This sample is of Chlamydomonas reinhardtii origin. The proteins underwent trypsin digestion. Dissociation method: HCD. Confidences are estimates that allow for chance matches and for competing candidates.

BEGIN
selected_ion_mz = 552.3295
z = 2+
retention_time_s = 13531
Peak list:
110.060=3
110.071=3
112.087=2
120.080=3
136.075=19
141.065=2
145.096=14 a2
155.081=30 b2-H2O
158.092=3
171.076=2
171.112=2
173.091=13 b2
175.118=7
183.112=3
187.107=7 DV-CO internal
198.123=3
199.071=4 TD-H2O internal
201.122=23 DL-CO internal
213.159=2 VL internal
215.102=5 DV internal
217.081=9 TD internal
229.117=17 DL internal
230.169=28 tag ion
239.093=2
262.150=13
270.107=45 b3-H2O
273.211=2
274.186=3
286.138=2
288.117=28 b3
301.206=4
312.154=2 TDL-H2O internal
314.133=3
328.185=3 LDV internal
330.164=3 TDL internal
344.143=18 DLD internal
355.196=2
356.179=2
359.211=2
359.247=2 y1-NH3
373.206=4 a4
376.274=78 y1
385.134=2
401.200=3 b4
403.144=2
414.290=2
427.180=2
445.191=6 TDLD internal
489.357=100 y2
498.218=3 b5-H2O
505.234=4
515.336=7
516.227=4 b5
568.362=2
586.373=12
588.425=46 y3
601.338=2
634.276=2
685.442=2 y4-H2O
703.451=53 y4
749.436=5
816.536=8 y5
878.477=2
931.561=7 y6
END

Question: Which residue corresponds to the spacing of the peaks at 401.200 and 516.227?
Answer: The two peaks differ by 115.027; this matches aspartate (D), residue mass 115.027.

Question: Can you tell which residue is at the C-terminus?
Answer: Lysine, i.e. K.

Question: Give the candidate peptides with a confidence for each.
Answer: ATDLDVLK[TMT6plex]
Confidence in the match: 0.99